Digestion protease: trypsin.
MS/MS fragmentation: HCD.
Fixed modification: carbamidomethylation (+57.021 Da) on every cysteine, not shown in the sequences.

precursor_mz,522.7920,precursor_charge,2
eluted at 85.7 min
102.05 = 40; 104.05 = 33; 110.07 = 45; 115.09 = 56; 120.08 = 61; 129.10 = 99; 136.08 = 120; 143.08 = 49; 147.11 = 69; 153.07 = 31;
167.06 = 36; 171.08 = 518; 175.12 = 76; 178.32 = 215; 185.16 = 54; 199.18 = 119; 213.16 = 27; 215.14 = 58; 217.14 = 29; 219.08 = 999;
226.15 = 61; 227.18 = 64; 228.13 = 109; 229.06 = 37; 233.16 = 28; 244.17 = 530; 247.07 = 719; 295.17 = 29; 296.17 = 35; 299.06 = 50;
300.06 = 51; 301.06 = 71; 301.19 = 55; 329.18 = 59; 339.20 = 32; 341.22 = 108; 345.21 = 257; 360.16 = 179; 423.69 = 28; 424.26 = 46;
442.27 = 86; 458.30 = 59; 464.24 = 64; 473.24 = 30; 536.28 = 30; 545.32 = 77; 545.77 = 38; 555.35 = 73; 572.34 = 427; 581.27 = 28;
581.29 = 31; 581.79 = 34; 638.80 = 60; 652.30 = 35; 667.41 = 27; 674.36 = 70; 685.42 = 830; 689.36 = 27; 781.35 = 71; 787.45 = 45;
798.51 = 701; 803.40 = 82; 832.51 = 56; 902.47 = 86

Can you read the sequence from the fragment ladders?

Precursor at m/z 522.7920 and 2+, hence neutral mass 1043.569 Da.

y ladder as read from the C-terminus, with water plus a proton (19.018) as the base:
y1 147.11: +128.09 = K
y2 244.17: +97.06 = P
y3 345.21: +101.04 = T
y4 458.30: +113.09 = L/I
y5 572.34: +114.04 = N
y6 685.42: +113.08 = L/I
y7 798.51: +113.09 = L/I
From the final y ion to the full peptide (MH+): 246.07 = a gap consistent with D + M

b series, reading in from the N-terminus, initial value a proton (1.007):
b2 247.07: +246.06 = a gap consistent with D + M
b3 360.16: +113.09 = L/I
b4 473.24: +113.08 = L/I

The steps fix [246.06]LLNLTPK, where a mass stands for residues that they leave open. Leu and Ile weigh the same, so both are written L.

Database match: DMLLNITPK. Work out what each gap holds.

- DM: calculated 246.067, observed 246.06
Calculated mass 1043.569 Da; observed 1043.569 Da.

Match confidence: confident, 99%
Fragment matches: 104.05 imm(M), 129.10 y1-H2O, 147.11 y1, 199.18 int LL-CO, 215.14 int IT, 219.08 a2, 226.15 y2-H2O, 227.18 int LL, 228.13 int LN, 229.06 b2-H2O, 244.17 y2, 247.07 b2, 329.18 int NIT, 341.22 int LLN, 345.21 y3, 360.16 b3, 442.27 int LNIT, 458.30 y4, 473.24 b4, 572.34 y5, 667.41 y6-H2O, 685.42 y6, 798.51 y7